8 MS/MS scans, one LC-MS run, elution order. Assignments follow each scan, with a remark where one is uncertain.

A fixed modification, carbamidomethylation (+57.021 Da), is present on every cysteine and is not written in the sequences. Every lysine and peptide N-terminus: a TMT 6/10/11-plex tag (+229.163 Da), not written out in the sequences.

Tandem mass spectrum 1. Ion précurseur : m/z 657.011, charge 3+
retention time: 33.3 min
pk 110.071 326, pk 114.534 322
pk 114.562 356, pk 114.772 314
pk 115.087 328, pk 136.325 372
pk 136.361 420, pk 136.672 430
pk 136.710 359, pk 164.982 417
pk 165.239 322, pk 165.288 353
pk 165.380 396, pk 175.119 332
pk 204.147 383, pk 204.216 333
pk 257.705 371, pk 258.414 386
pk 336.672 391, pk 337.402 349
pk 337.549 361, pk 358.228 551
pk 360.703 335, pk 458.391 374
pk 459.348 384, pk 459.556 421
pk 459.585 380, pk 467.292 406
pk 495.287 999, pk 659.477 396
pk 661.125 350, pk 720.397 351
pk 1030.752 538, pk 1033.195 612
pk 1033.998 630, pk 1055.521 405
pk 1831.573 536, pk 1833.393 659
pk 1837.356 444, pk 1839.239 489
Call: QHPQPPPAQNQN(+0.98)QVR, 20%; else QHPQPPPAQN(+0.98)QNQVR, 20%; else QHPQPPPAQNQNQ(+0.98)VR, 10%; else QHPQPPPAQNQ(+0.98)NQVR, 10%
Localization is not certain.
Measured neutral mass: 1968.011 Da
Annotated peaks for the first candidate: 175.12 [y1+]; 1055.52 [y9+]; 358.23 [b1+]; 495.29 [b2+]; 720.40 [b4+]; 360.70 [b4++]; 467.29 [a2+]; 110.07 [imm H]

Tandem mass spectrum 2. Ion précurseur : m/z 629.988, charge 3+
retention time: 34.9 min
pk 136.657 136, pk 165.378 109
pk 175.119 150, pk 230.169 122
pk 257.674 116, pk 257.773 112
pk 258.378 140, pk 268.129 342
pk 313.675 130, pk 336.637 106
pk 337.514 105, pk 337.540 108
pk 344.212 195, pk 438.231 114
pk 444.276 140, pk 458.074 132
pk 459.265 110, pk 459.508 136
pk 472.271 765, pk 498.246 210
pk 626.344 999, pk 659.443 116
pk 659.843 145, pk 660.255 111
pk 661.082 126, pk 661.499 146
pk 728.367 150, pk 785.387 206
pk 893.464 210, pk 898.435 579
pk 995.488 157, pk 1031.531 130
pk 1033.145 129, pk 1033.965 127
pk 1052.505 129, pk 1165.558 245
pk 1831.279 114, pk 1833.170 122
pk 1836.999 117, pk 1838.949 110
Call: NQPGPP(+15.99)GPP(+15.99)GPP(+15.99)GSAGAR, 70%; else NQPGPP(+15.99)GPP(+15.99)GP(+15.99)PGSAGAR, 5%
Localization is not certain.
Measured neutral mass: 1886.942 Da
Annotated peaks for the first candidate: 175.12 [y1+]; 728.37 [y8+]; 785.39 [y9+]; 898.44 [y10+]; 995.49 [y11+]; 498.25 [y11++]; 1052.51 [y12+]; 1165.56 [y13+]; 344.21 [b1+]; 472.27 [b2+]; 626.34 [b4+]; 893.46 [b7+]; 444.28 [a2+]; 268.13 [GPP(+15.99) internal]; 230.17 [whole tag]

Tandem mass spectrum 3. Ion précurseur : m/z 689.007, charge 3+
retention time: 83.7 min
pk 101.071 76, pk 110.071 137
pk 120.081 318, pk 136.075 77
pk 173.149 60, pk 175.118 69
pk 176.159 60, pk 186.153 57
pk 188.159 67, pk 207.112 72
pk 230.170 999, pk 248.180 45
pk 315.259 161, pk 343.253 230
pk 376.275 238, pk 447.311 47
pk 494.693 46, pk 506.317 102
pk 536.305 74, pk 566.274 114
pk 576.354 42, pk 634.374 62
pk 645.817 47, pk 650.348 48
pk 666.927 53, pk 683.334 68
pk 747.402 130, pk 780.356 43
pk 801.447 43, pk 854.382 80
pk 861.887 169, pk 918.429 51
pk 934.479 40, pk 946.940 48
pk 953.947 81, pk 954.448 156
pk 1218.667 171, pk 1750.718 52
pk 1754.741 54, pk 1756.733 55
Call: none found
Measured neutral mass: 2063.999 Da

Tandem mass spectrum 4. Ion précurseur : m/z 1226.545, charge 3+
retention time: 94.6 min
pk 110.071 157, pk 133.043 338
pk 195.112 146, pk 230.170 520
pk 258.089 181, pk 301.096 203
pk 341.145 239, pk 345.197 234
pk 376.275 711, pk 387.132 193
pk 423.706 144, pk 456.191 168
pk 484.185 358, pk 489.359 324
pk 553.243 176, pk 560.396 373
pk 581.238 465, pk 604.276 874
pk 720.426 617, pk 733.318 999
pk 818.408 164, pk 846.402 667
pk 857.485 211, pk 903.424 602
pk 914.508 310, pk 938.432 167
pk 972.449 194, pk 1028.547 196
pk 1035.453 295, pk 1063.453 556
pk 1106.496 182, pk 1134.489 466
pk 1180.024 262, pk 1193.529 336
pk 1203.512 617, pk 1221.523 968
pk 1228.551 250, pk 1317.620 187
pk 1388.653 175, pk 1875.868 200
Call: DGSDELGCASPPPCEPNEFACENGHCALK selected as M+1, 99%
PTMs: only the fixed ones | Measured neutral mass: 3676.613 Da (M+1 peak) | Stretches of unproven order: G2-D4, P12-E15, P16-F19, C21-E22
Annotated peaks: 376.28 [y1+]; 489.36 [y2+]; 560.40 [y3+]; 720.43 [y4+]; 857.49 [y5+]; 914.51 [y6+]; 1028.55 [y7+]; 1317.62 [y9+]; 1388.65 [y10+]; 1875.87 [y14+]; 938.43 [y14++]; 1180.02 [y18++]; 1228.55 [y19++]; 345.20 [b1+]; 604.28 [b4+]; 733.32 [b5+]; 846.40 [b6+]; 903.42 [b7+]; 1063.45 [b8+]; 1134.49 [b9+]; 1221.52 [b10+]; 1203.51 [b10-H2O+]; 818.41 [a6+]; 1035.45 [a8+]; 1106.50 [a9+]; 1193.53 [a10+]; 195.11 [PP internal]; 258.09 [PC internal]; 341.15 [EPN internal]; 387.13 [PCE internal]; 484.19 [PPCE internal]; 581.24 [PPPCE internal]; 110.07 [imm H]; 133.04 [imm C(cam)]; 230.17 [whole tag]

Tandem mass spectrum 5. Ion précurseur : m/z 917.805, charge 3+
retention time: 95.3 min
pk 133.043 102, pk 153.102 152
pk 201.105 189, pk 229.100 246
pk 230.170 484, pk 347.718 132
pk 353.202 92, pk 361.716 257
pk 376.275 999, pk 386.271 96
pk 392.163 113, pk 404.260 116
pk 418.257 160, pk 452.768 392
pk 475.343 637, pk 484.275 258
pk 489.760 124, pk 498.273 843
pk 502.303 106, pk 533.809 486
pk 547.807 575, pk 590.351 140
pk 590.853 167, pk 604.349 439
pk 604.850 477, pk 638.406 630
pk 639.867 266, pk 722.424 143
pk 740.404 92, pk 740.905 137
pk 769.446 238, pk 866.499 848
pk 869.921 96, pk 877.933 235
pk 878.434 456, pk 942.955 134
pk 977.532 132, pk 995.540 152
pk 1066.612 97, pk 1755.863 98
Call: RQAHLCVLASNCDEPMYVK selected as M+2, 95%; else RQAHLCVLASN(+0.98)CDEPMYVK selected as M+1, 5%
A deamidated peptide is hard to tell from a heavier isotope of the unmodified one.
PTMs: only the fixed ones | Measured neutral mass: 2750.393 Da (M+2 peak) | Stretches of unproven order: Q2-H4, S10-N11, C12-D13
Annotated peaks for the first candidate: 376.28 [y1+]; 475.34 [y2+]; 638.41 [y3+]; 769.45 [y4+]; 866.50 [y5+]; 386.27 [b1+]; 722.42 [b4+]; 361.72 [b4++]; 418.26 [b5++]; 995.54 [b6+]; 498.27 [b6++]; 547.81 [b7++]; 604.35 [b8++]; 639.87 [b9++]; 740.40 [b11++]; 877.93 [b13++]; 353.20 [b4-NH3++]; 977.53 [b6-H2O+]; 489.76 [b6-NH3++]; 201.11 [PM-CO internal]; 229.10 [PM internal]; 392.16 [PMY internal]; 133.04 [imm C(cam)]; 230.17 [whole tag]; 604.85 [b8++ iso1]; 740.91 [b11++ iso1]; 878.43 [b13++ iso1]

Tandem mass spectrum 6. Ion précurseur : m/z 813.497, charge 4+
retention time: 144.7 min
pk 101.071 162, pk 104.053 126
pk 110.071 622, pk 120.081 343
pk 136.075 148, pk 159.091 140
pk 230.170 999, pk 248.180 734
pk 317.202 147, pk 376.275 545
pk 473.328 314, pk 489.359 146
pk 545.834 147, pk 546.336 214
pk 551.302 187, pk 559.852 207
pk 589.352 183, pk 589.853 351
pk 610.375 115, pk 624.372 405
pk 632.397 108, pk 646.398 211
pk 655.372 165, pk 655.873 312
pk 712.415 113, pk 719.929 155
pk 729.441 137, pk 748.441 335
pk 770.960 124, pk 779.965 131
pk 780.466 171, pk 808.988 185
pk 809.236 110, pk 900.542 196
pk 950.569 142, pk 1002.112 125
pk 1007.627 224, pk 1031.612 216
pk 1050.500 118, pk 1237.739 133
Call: SFSPLKEPLTIQVLMVGHALRPK selected as M+2, 98%
PTMs: only the fixed ones | Measured neutral mass: 3249.959 Da (M+2 peak) | Stretches of unproven order: F2-S3, P4-K6, P8-L9, I11-Q12, V13-L14, M15-V16, G17-R21
Annotated peaks: 376.28 [y1+]; 473.33 [y2+]; 1007.63 [y7+]; 1237.74 [y9+]; 317.20 [b1+]; 551.30 [b3+]; 559.85 [b6++]; 624.37 [b7++]; 729.44 [b9++]; 779.97 [b10++]; 900.54 [b12++]; 770.96 [b10-H2O++]; 101.07 [imm Q]; 104.05 [imm M]; 110.07 [imm H]; 120.08 [imm F]; 230.17 [whole tag]; 780.47 [b10++ iso1]

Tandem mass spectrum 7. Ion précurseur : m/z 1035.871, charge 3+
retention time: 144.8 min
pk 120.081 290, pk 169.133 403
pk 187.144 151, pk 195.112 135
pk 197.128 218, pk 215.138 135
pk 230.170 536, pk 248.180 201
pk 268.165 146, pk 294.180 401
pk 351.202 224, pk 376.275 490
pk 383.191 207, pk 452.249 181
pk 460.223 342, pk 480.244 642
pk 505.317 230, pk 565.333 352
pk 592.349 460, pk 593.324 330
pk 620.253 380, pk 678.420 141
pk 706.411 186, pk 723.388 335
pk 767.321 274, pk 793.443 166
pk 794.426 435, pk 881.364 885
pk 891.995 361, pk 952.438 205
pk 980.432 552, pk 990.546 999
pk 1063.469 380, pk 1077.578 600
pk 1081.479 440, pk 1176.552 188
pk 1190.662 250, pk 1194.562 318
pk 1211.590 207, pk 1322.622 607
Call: DDCFNVTLQPPVGELLSPVAMSEK selected as M+1, 99%
PTMs: only the fixed ones | Measured neutral mass: 3104.591 Da (M+1 peak) | Stretches of unproven order: D1-D2, P10-L15, P18-V19
Annotated peaks: 376.28 [y1+]; 505.32 [y2+]; 592.35 [y3+]; 723.39 [y4+]; 794.43 [y5+]; 990.55 [y7+]; 1077.58 [y8+]; 1190.66 [y9+]; 892.00 [y15++]; 460.22 [b2+]; 620.25 [b3+]; 767.32 [b4+]; 881.36 [b5+]; 980.43 [b6+]; 1081.48 [b7+]; 1194.56 [b8+]; 1322.62 [b9+]; 1063.47 [b7-H2O+]; 1176.55 [b8-H2O+]; 952.44 [a6+]; 169.13 [PV-CO internal]; 187.14 [TL-CO internal]; 195.11 [PP internal]; 197.13 [PV internal]; 215.14 [TL internal]; 268.17 [PVA internal]; 294.18 [PPV internal]; 351.20 [PPVG internal]; 383.19 [PVGE internal]; 480.24 [PPVGE internal]; 593.32 [PPVGEL internal]; 120.08 [imm F]; 230.17 [whole tag]

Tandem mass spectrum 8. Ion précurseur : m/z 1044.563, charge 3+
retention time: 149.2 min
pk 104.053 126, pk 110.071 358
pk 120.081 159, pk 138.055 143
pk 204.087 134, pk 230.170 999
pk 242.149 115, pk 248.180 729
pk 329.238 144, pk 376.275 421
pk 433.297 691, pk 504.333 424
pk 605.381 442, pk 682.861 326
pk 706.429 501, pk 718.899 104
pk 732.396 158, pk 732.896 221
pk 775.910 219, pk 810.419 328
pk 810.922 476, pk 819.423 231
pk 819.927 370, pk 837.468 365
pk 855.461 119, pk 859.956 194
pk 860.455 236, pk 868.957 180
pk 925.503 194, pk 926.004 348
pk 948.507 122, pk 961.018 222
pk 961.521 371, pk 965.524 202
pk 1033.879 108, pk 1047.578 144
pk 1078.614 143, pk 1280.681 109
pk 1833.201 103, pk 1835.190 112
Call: DRNVVFSPYGVSSVLAMLQMTTAGK selected as M+2, 99%
PTMs: only the fixed ones | Measured neutral mass: 3130.667 Da (M+2 peak) | Stretches of unproven order: D1-S7, P8-G10
Annotated peaks: 376.28 [y1+]; 433.30 [y2+]; 504.33 [y3+]; 605.38 [y4+]; 706.43 [y5+]; 837.47 [y6+]; 965.52 [y7+]; 1078.61 [y8+]; 1280.68 [y10+]; 1047.58 [b7+]; 682.86 [b10++]; 732.40 [b11++]; 775.91 [b12++]; 819.42 [b13++]; 868.96 [b14++]; 925.50 [b15++]; 961.02 [b16++]; 948.51 [y7-NH3+]; 242.15 [b2-H2O++]; 810.42 [b13-H2O++]; 859.96 [b14-H2O++]; 860.46 [b14-NH3++]; 104.05 [imm M]; 120.08 [imm F]; 230.17 [whole tag]; 732.90 [b11++ iso1]; 810.92 [b13-H2O++ iso1]; 819.93 [b13++ iso1]; 926.00 [b15++ iso1]; 961.52 [b16++ iso1]

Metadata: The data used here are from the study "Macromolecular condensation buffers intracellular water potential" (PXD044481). Sample species: Mus musculus. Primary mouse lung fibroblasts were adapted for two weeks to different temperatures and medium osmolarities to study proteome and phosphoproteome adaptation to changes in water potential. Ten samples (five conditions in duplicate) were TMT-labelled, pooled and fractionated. The sample: material: primary lung fibroblasts; tmt channels: control, hypoosmotic, hyperosmotic, low temperature, high temperature (duplicates) mixed in one run. The proteins had been digested by trypsin. Mass spectrometer: Q Exactive. Fragmentation method: HCD.